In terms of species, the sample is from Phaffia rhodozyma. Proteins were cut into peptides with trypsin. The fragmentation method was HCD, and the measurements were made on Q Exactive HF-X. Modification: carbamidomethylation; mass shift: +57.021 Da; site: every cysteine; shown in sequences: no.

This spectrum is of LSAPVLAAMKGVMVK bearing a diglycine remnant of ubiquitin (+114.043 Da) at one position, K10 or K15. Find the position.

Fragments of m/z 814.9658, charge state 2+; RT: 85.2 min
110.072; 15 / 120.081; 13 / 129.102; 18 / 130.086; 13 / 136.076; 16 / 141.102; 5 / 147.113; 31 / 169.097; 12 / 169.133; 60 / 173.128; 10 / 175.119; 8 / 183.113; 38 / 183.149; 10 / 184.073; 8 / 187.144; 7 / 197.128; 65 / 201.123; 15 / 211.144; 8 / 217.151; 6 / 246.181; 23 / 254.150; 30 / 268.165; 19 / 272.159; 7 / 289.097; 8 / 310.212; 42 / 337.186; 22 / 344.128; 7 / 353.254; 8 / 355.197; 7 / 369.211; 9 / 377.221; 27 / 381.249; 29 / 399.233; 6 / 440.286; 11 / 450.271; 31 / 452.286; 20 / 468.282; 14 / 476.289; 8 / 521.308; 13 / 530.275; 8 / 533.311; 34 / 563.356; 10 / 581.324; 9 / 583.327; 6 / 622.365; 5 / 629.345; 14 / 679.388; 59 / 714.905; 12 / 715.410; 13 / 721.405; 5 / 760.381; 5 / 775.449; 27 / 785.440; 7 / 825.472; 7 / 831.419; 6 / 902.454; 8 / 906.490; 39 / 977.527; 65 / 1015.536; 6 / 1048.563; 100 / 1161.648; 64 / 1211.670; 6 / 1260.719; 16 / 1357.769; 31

The ion evidence from y1 at 147.113, y3 at 377.221 and y5 at 533.311 matches a modified K10 and not a modification on K15. The site turns out to be K10: LSAPVLAAMK[+114.0429]GVMVK.

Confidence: confident
Explained peaks: y9 = 1048.563 | y8 = 977.527 | internal-PV = 197.128 | y10 = 1161.648 | internal-PV-28 = 169.133 | y12(2+) = 679.388 | internal-PVL = 310.212 | y7 = 906.490 | b2-18 = 183.113 | y5 = 533.311 | y1 = 147.113 | y12 = 1357.769 | b5-18 = 450.271 | b3-18 = 254.150 | internal-APVL = 381.249 | y3 = 377.221 | y6 = 775.449 | y2 = 246.181 | internal-PVLAA = 452.286 | internal-APV = 268.165 | y1-18 = 129.102 | y11 = 1260.719 | b2 = 201.123 | b5 = 468.282 | y13(2+)+i = 715.410 | y1-17 = 130.086 | internal-AP = 169.097 | y13(2+) = 714.905 | a5 = 440.286 | b6-18 = 563.356 | a2 = 173.128 | y10(2+) = 581.324 | b4 = 369.211 | internal-MK[+114.0429]GV = 530.275 | y4 = 476.289 | internal-SAPV = 355.197 | b3 = 272.159 | internal-PVLAAM = 583.327 | internal-K[+114.0429]GV = 399.233 | internal-AP-28 = 141.102